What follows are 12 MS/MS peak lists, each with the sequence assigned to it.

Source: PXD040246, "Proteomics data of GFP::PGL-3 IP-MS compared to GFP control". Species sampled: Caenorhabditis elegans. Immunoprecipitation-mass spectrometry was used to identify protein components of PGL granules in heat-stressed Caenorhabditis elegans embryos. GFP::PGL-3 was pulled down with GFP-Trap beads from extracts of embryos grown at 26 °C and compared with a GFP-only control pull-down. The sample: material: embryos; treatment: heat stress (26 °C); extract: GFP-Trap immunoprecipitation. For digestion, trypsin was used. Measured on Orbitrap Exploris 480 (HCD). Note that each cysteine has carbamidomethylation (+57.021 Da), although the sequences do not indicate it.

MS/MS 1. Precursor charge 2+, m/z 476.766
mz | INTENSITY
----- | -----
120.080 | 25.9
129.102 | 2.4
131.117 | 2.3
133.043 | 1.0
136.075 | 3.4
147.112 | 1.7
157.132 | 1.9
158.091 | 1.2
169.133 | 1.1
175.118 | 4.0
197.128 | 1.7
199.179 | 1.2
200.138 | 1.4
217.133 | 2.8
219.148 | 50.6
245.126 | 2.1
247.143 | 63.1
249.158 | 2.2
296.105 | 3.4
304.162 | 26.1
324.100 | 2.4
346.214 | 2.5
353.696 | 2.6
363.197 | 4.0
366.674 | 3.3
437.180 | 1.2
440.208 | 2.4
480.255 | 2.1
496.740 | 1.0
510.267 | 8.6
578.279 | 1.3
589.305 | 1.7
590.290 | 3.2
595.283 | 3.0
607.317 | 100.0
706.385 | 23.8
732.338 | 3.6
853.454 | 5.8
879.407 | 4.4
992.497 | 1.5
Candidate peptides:
1. VFVPFSTR	99%
Mods: none; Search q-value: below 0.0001; Protein match: TRansport of membrane to Cell Surface (trcs-2, Q22047); Residues: 102-109; Residues the ladder does not order: S6-T7
Marked peaks:
175.118  y1
363.197  y3
510.267  y4
607.317  y5
304.162  y5++
706.385  y6
353.696  y6++
853.454  y7
247.143  b2
346.214  b3
158.091  y1-NH3
589.305  y5-H2O
590.290  y5-NH3
219.148  a2
169.133  internal VP-CO
197.128  internal VP
217.133  internal PF-CO
245.126  internal PF
120.080  imm(F)

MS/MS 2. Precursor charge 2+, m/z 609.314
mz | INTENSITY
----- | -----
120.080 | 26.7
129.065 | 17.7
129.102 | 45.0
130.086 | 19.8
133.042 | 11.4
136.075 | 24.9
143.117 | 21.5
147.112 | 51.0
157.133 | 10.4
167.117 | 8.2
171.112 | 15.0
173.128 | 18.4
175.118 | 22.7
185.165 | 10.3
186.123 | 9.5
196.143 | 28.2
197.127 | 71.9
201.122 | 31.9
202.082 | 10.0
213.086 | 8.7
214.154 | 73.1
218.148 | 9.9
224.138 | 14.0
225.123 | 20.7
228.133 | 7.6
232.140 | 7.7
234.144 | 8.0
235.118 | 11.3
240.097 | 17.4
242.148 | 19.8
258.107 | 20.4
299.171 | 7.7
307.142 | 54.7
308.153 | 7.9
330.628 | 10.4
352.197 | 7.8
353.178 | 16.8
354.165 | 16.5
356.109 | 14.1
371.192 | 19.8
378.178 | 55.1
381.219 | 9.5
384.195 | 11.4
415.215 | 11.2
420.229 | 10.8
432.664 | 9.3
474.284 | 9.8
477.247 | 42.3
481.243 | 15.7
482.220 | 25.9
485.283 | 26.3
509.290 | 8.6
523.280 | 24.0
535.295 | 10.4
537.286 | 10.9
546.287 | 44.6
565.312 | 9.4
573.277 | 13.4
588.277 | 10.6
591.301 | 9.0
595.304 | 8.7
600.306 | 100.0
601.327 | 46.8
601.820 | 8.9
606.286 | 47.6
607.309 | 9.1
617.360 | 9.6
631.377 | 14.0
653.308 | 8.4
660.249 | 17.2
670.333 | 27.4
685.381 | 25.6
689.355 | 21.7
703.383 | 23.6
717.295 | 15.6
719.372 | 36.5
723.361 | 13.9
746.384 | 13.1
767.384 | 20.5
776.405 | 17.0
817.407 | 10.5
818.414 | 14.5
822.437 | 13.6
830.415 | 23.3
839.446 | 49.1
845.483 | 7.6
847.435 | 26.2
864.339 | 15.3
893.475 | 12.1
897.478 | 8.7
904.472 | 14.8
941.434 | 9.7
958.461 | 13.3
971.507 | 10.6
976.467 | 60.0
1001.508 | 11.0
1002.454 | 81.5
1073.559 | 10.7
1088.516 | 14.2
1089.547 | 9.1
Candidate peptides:
1. QIEQLEVACK	99%
Mods: only the fixed ones; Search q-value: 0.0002; Protein match: Spindle apparatus protein lin-5 (lin-5, P45970); Residues: 521-530; Residues the ladder does not order: none
Marked peaks:
147.112  y1
307.142  y2
378.178  y3
477.247  y4
606.286  y5
719.372  y6
847.435  y7
976.467  y8
1089.547  y9
242.148  b2
371.192  b3
129.102  y1-H2O
130.086  y1-NH3
588.277  y5-H2O
830.415  y7-NH3
415.215  y7-H2O++
958.461  y8-H2O
224.138  b2-H2O
225.123  b2-NH3
353.178  b3-H2O
354.165  b3-NH3
481.243  b4-H2O
482.220  b4-NH3
595.304  b5-NH3
723.361  b6-H2O
822.437  b7-H2O
893.475  b8-H2O
214.154  a2
600.306  parent-H2O++
133.042  imm(C(cam))

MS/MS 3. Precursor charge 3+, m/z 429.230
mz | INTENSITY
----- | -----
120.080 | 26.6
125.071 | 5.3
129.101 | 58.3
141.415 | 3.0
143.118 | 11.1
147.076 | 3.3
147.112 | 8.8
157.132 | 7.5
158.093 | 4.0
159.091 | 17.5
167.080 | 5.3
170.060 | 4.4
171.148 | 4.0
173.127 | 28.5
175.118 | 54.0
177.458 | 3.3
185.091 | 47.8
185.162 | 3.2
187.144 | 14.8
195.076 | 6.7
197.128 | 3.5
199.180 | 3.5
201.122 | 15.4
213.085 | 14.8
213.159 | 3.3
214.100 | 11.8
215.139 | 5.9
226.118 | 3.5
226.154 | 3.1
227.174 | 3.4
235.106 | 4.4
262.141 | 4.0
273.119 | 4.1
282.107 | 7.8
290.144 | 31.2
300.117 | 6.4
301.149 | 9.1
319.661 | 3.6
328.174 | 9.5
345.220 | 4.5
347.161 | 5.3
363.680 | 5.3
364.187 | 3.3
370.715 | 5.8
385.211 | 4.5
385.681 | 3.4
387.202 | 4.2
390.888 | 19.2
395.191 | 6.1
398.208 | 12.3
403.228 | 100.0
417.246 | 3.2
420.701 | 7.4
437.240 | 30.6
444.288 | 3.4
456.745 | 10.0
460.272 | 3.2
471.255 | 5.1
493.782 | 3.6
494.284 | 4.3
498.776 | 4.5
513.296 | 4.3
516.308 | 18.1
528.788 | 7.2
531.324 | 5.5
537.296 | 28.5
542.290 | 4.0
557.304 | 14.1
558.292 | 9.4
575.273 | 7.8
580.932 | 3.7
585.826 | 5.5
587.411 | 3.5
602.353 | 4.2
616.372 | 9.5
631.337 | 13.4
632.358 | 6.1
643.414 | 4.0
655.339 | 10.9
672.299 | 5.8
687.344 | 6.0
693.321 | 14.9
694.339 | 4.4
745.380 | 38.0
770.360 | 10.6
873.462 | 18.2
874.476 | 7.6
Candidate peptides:
1. DPSIKNDLLDR	99%
Mods: none; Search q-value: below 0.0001; Protein match: BTB domain-containing protein (ivns-1, Q21854); Residues: 73-83; Residues the ladder does not order: none
Marked peaks:
175.118  y1
290.144  y2
403.228  y3
516.308  y4
631.337  y5
745.380  y6
873.462  y7
437.240  y7++
493.782  y8++
537.296  y9++
585.826  y10++
390.888  y10+++
213.085  b2
300.117  b3
655.339  b6
328.174  b6++
770.360  b7
385.681  b7++
498.776  b9++
158.093  y1-NH3
273.119  y2-NH3
385.211  y3-H2O
364.187  y6-H2O++
528.788  y9-NH3++
195.076  b2-H2O
282.107  b3-H2O
395.191  b4-H2O
262.141  b5-H2O++
319.661  b6-NH3++
185.091  a2
173.127  internal SI-CO
199.180  internal LL-CO
201.122  internal SI
227.174  internal LL
471.255  internal IKND
494.284  y8++ isotope

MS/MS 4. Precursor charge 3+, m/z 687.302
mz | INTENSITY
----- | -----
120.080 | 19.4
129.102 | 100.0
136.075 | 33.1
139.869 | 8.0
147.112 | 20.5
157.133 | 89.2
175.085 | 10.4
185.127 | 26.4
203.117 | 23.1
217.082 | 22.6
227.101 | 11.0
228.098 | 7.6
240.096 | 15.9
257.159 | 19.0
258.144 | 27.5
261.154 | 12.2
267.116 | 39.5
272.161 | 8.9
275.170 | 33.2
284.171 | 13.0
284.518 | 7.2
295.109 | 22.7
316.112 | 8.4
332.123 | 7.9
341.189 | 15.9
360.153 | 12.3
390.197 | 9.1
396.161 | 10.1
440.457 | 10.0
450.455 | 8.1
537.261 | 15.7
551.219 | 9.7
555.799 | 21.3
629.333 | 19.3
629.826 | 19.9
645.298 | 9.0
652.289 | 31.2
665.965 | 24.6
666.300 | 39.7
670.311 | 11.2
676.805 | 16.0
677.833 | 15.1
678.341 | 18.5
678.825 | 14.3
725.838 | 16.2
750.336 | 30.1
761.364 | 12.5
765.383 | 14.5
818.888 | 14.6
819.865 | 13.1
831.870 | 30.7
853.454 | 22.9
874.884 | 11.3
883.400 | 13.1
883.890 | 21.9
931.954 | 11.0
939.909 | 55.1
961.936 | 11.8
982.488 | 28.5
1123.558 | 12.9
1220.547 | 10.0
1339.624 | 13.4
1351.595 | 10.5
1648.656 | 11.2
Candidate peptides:
1. M[Oxidation]FEDAVNNDDKIDFDQK	99%
Mods: oxidation on M1; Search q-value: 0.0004; Protein match: ATP-dependent RNA helicase glh-4 (glh-4, O76743); Residues: 705-721; Residues the ladder does not order: M1-F2, N7-K11
Marked peaks:
147.112  y1
275.170  y2
390.197  y3
537.261  y4
652.289  y5
765.383  y6
1351.595  y11
725.838  y12++
761.364  y13++
818.888  y14++
883.400  y15++
295.109  b2
129.102  y1-H2O
257.159  y2-H2O
258.144  y2-NH3
1220.547  y10-NH3
874.884  y15-NH3++
360.153  b3-CH4SO
267.116  a2
396.161  a3
665.965  parent-CH4SO+++
316.112  internal EDA
120.080  imm(F)
666.300  parent-CH4SO+++ isotope

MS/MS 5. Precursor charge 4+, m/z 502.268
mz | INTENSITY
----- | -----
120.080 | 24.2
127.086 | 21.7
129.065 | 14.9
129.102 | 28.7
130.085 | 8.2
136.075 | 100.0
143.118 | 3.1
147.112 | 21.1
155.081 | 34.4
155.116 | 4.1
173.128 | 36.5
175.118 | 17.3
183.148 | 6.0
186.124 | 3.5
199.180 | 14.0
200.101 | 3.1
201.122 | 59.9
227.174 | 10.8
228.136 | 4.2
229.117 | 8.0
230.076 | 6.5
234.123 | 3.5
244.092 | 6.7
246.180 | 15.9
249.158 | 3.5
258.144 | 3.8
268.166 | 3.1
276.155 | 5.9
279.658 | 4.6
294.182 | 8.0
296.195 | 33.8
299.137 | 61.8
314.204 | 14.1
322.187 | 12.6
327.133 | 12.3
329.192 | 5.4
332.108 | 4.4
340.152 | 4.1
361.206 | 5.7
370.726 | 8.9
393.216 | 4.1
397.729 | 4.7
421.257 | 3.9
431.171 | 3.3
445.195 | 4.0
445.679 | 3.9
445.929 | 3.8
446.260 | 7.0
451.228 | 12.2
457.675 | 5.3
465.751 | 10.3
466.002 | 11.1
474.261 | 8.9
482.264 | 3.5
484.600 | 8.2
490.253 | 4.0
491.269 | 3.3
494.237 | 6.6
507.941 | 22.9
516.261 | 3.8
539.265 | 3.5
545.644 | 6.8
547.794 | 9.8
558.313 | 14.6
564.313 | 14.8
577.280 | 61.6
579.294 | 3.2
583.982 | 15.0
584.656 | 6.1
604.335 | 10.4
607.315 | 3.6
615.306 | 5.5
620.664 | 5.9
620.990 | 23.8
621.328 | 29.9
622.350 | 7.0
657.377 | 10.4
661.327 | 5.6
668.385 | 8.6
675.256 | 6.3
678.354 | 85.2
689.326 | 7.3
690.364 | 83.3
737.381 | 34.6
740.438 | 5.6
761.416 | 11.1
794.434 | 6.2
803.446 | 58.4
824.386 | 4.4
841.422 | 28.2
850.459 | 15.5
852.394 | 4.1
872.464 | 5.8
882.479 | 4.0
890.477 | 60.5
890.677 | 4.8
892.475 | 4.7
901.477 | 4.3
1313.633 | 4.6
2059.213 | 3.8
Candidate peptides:
1. GAQDIADKINVSHVHFVR	90%
Mods: none; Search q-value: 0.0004; Protein match: Myosin motor domain-containing protein (hum-4, Q20456); Residues: 532-549; Residues the ladder does not order: G1-A2, A6-D7, N10-S12, F16-V17
Marked peaks:
175.118  y1
421.257  y3
558.313  y4
279.658  y4++
657.377  y5
329.192  y5++
794.434  y6
397.729  y6++
547.794  y9++
604.335  y10++
668.385  y11++
445.929  y11+++
761.416  y13++
507.941  y13+++
545.644  y14+++
583.982  y15+++
129.065  b2
482.264  y8-NH3++
120.080  imm(F)

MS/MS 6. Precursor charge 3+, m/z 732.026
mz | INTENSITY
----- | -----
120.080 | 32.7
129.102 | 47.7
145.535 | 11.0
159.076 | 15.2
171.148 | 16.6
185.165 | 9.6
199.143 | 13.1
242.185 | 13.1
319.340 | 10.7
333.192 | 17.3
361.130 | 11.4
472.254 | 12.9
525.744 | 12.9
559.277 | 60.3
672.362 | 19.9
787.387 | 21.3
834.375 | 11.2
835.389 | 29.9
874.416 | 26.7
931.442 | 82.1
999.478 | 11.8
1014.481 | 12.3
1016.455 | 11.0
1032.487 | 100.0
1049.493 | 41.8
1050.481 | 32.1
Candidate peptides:
1. LKNDEFSTNITGSDISNNPK	90%
Mods: none; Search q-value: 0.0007; Protein match: Piwi-like protein (sago-1, A0A0T7CIX3); Residues: 135-154; Residues the ladder does not order: L1-K2, N3-N9, N17-K20
Marked peaks:
472.254  y4
559.277  y5
672.362  y6
787.387  y7
874.416  y8
931.442  y9
1032.487  y10
242.185  b2
1049.493  b9
129.102  y1-H2O
1014.481  y10-H2O
159.076  internal TG
361.130  internal TGSD
120.080  imm(F)

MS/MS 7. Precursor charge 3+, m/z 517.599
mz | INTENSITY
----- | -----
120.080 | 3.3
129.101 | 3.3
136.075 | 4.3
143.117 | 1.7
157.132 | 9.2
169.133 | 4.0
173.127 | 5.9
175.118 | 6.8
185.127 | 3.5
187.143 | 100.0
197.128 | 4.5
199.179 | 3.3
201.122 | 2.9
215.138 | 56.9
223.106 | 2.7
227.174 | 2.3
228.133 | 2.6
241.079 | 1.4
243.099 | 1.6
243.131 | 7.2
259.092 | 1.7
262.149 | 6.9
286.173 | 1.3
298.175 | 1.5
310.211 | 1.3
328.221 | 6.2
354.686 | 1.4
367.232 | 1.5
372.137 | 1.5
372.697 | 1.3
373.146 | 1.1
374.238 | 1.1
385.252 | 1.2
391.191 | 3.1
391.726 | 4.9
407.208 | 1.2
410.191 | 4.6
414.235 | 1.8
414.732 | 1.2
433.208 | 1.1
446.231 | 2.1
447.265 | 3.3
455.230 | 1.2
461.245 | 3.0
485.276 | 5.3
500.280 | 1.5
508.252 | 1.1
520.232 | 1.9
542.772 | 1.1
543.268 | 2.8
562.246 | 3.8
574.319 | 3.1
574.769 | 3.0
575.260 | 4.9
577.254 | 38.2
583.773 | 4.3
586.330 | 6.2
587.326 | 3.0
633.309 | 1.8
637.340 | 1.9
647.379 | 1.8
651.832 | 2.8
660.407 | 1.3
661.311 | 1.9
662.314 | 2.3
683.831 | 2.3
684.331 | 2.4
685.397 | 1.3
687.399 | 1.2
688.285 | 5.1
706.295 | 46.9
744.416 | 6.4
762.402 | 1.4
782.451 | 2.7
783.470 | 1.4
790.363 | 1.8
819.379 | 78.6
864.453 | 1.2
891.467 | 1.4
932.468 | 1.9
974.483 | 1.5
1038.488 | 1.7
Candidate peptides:
1. ALTVQEM[Oxidation]DSLSGKR	90%
Mods: oxidation on M7; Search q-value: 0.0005; Protein match: Uncharacterized protein R05D3.9 (R05D3.9/R05D3.10, P34542); Residues: 202-215; Residues the ladder does not order: A1-L2, E6-M7, S9-L10, S11-K13
Marked peaks:
175.118  y1
447.265  y4
647.379  y6
762.402  y7
1038.488  y9
583.773  y10++
633.309  y11++
683.831  y12++
185.127  b2
286.173  b3
372.697  y7-H2O++
974.483  y9-CH4SO
574.769  y10-H2O++
575.260  y10-NH3++
651.832  y12-CH4SO++
367.232  b4-H2O
157.132  a2
684.331  y12++ isotope

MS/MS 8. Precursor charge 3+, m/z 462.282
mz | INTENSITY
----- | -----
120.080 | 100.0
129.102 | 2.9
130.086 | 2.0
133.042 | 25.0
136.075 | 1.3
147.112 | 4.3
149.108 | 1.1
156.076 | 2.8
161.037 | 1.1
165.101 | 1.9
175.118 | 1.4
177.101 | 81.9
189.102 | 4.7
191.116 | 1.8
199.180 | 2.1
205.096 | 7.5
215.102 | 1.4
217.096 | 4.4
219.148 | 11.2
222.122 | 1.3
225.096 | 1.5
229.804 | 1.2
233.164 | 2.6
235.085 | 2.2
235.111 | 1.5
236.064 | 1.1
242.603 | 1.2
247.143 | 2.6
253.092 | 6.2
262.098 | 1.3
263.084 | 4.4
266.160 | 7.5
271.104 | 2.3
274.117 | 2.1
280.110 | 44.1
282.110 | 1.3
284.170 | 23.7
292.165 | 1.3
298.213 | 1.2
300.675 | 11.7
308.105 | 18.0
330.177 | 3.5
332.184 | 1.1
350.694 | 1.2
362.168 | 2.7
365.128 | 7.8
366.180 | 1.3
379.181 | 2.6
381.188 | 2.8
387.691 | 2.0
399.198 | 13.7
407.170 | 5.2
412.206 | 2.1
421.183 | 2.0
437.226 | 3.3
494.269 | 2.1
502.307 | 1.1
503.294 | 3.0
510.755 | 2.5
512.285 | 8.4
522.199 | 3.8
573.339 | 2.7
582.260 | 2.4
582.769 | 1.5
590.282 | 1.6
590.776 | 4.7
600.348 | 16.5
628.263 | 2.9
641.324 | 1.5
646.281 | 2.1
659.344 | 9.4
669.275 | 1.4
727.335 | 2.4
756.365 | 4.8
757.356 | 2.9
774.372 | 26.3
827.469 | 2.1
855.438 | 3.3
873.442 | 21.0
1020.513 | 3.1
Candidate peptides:
1. LLAFIGAVPQTVR	85%
Mods: none; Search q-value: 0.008; Protein match: Probable glycylpeptide N-tetradecanoyltransferase (nmt-1, P46548); Residues: 175-187; Residues the ladder does not order: L1-A3, F4-I5, G6-V8, Q10-V12
Marked peaks:
175.118  y1
503.294  y4
600.348  y5
300.675  y5++
827.469  y8
298.213  b3
292.165  y5-NH3++
199.180  a2
120.080  imm(F)

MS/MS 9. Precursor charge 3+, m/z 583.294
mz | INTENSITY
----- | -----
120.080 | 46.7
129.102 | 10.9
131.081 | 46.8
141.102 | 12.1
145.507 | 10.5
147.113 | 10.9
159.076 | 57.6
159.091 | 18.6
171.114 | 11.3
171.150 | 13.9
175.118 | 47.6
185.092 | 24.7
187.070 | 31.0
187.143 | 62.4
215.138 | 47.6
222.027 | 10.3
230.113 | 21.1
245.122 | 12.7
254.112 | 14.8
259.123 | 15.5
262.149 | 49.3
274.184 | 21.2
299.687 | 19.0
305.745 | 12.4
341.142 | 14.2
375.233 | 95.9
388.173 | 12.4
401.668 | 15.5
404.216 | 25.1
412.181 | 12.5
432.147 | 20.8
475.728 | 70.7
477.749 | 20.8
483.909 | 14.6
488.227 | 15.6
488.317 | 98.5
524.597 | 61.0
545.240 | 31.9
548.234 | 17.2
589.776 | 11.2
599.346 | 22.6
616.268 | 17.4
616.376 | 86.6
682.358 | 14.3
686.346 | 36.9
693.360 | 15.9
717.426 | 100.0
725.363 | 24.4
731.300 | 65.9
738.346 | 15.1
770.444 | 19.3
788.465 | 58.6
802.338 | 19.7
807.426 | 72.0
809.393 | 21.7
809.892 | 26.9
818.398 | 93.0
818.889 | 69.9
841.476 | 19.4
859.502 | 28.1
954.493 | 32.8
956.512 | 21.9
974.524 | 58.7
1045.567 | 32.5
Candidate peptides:
1. ASPSSCIADAATQILSR	99%
Mods: only the fixed ones; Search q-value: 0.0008; Protein match: Dot/Icm T4SS effector (CELE_R05H10.3, G5EDL4); Residues: 178-194; Residues the ladder does not order: A1-S2, P3-I7
Marked peaks:
175.118  y1
262.149  y2
375.233  y3
488.317  y4
616.376  y5
717.426  y6
788.465  y7
859.502  y8
974.524  y9
1045.567  y10
159.076  b2
245.122  y2-NH3
599.346  y5-NH3
299.687  y5-H2O++
770.444  y7-H2O
841.476  y8-H2O
956.512  y9-H2O
412.181  b5-H2O
131.081  a2
185.092  internal SP
187.070  internal AD
230.113  internal TQ
545.240  internal PSSCI

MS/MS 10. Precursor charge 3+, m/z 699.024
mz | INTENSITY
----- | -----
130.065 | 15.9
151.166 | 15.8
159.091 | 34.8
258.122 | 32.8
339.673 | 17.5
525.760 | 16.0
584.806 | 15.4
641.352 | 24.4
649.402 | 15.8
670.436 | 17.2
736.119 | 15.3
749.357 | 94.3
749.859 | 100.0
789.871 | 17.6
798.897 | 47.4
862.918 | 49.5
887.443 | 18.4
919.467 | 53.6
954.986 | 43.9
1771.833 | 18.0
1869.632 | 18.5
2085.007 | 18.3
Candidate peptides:
1. WALQVPGFRPEWHCGVR	90%
Mods: only the fixed ones; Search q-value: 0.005; Protein match: Probable glycylpeptide N-tetradecanoyltransferase (nmt-1, P46548); Residues: 152-168; Residues the ladder does not order: P6-E11, W12-R17
Marked peaks:
749.357  y12++
798.897  y13++
862.918  y14++
919.467  y15++
954.986  y16++
258.122  b2
641.352  b11++
159.091  imm(W)
749.859  y12++ isotope

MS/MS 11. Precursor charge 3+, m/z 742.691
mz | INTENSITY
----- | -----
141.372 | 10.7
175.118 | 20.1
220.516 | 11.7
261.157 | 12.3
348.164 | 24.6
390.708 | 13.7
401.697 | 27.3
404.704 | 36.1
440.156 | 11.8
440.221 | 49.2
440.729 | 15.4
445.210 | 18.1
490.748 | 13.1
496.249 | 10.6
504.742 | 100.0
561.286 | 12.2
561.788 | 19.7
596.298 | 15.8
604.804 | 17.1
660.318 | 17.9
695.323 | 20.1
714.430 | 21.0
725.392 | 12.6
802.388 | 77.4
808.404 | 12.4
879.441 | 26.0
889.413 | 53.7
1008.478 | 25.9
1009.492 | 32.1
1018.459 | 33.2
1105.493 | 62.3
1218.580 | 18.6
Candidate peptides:
1. HRAESNLAELSESPECLQR	99%
Mods: only the fixed ones; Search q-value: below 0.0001; Protein match: Exportin-7 (xpo-7, Q18476); Residues: 24-42; Residues the ladder does not order: H1-N6, P14-Q18
Marked peaks:
175.118  y1
802.388  y6
401.697  y6++
889.413  y7
445.210  y7++
1018.459  y8
1105.493  y9
1218.580  y10
695.323  b6
348.164  b6++
808.404  b7
404.704  b7++
879.441  b8
440.221  b8++
1008.478  b9
504.742  b9++
561.286  b10++
604.804  b11++
596.298  b11-NH3++
660.318  b12-H2O++

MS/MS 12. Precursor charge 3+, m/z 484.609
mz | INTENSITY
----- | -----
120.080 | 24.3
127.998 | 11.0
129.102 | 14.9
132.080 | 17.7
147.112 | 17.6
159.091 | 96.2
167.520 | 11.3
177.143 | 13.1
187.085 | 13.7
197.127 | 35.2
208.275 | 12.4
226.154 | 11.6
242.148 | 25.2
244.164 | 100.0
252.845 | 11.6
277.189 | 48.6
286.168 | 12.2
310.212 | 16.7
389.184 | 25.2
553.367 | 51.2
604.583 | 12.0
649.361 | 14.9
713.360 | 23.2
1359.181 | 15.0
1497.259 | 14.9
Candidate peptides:
1. AGLM[Oxidation]PIGGWPVIPK	90%
Mods: oxidation on M4; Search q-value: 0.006; Protein match: Armadillo-type protein (CELE_Y38E10A.22, H2KMK6); Residues: 315-328; Residues the ladder does not order: A1-L3, P5-G8, P10-I12
Marked peaks:
147.112  y1
244.164  y2
553.367  y5
277.189  y5++
242.148  b3
389.184  b4
713.360  b8
129.102  y1-H2O
226.154  y2-H2O
649.361  b8-CH4SO
197.127  internal PV
310.212  internal PVI
159.091  imm(W)